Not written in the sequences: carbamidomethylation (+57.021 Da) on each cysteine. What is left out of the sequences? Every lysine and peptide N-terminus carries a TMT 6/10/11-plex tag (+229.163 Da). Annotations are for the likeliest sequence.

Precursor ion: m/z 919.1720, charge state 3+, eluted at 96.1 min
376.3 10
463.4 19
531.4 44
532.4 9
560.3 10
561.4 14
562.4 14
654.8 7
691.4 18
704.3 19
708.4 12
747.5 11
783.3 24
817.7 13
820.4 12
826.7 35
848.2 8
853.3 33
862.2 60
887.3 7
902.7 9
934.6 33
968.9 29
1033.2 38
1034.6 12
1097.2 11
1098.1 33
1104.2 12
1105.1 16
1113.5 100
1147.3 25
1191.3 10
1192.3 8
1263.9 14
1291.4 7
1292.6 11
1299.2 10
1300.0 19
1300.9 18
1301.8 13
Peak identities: y1 +K at 376.3, y2 +S at 463.4, y4 +EV at 691.4, y5 +E at 820.4, y6 +N at 934.6, y19(2+) at 1113.5, b3 +SVD at 531.4, b10(2+) at 654.8, b11(2+) +V at 704.3, b12(2+) +S at 747.5, b14(2+) +AS at 826.7, b15(2+) +A at 862.2, b17(2+) +VN at 968.9, b18(2+) +E at 1033.2, b20(2+) +EV at 1147.3, b14-H2O(2+) at 817.7, b16-H2O(2+) at 902.7, b13(2+) or b5-H2O at 783.3, b3 isotope at 532.4
Call: SVDNRPQAPLVSASAVNEEVSK
ID confidence: confident
Calculated monoisotopic mass: 2754.4918 Da; Error: +0.9 ppm; Intensity explained: 64%; Bonds covered: 11 of 21; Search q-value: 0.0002; Residues whose order the peaks leave open: S1-D3, N4-L10, A13-S14, E19-V20

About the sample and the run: This sample is of Homo sapiens origin. Sample details: run type: fraction series; material: hiPSC-derived pancreatic endocrine cells and adult pancreatic islets (mixed in TMT pool); extract: basic pH reversed-phase peptide fraction. Protease for the digest: trypsin. MS/MS on Orbitrap Fusion, fragmentation by CID. Fragment m/z values are accurate only to about 0.5.